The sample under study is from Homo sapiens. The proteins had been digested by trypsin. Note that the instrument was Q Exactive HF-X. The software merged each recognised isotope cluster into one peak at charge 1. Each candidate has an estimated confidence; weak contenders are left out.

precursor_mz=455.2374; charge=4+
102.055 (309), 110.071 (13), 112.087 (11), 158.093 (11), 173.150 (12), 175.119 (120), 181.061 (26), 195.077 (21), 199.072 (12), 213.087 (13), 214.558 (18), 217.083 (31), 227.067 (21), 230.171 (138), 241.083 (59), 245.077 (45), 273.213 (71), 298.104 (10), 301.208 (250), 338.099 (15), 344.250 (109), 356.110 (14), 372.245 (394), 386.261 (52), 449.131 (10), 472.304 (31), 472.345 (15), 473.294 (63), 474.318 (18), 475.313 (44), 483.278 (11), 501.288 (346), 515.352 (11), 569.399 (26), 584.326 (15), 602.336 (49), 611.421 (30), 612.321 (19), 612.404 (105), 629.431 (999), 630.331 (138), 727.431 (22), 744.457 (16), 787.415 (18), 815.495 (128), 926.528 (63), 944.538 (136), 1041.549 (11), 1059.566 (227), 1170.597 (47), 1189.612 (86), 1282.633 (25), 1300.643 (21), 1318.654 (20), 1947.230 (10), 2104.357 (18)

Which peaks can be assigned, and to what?
y1 (175.119), y3 (629.431), y4 (744.457), y5 (815.495), y6 (944.538), y7 (1059.566), b1 (301.208), b2 (372.245), b3 (501.288), b4 (630.331), y1-17 (158.093), y2-17 (515.352), y3-18 (611.421), y3-17 (612.404), y4-17 (727.431), y6-18 (926.528), y7-18 (1041.549), y8-18 (1170.597), b3-18 (483.278), b4-18 (612.321), a1 (273.213), a2 (344.250), a3 (473.294), a4 (602.336), DP internal (213.087), ED-28 internal (217.083), ED-18 internal (227.067), ED internal (245.077), imm. E (102.055), imm. R-17 (112.087), whole tag (230.171)

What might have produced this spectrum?
(+229.16)-AAEEEDEADPK(+229.16)R (very strong)

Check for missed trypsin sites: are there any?
Total missed: 1 (after K11).

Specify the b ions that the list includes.
b1, b2, b3 and b4.